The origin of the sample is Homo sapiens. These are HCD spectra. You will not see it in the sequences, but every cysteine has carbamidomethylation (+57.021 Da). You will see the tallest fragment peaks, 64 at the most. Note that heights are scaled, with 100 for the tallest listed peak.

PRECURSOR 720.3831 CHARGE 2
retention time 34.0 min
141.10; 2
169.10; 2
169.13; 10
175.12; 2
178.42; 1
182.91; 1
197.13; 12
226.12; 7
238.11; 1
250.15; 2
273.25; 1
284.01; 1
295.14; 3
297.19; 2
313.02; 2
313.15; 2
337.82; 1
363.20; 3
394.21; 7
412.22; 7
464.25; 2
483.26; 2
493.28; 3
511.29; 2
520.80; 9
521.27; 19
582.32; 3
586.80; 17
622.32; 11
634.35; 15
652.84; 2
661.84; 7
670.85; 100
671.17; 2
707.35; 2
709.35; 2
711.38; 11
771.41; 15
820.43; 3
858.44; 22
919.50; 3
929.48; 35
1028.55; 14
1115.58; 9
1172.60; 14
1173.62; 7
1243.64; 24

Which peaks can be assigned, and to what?
y_1+ +R = 175.12, y_3+ +TS = 363.20, y_4+ +T = 464.25, y_5+ +G = 521.27, y_6+ +L = 634.35, y_7+ +H = 771.41, y_8+ +S = 858.44, y_9+ +A = 929.48, y_10+ +V = 1028.55, y_11+ +S = 1115.58, y_12+ +G = 1172.60, y_12++ = 586.80, y_13+ +A = 1243.64, y_13++ = 622.32, y_14++ +P = 670.85, b_2+ +VP = 197.13, b_5+ +AGS = 412.22, b_6+ +V = 511.29, b_7+ +A = 582.32, b_10+ +SHL = 919.50, y_14-H2O++ = 661.84, b_3-H2O+ = 250.15, b_5-H2O+ = 394.21, b_6-H2O+ = 493.28, a_2+ = 169.13, p-H2O++ = 711.38, int PA-CO = 141.10, int PA = 169.10, int PAG = 226.12, int PAGS = 313.15, int PAGSVA = 483.26

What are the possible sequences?
VPAGSVASHLGTTSR (99%)

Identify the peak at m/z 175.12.
The signal at m/z 175.12 is annotated y_1+: the last residue (R), charge 1+.

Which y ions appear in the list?
y1, y3, y4, y5, y6, y7, y8, y9, y10, y11, y12, y13 and y14.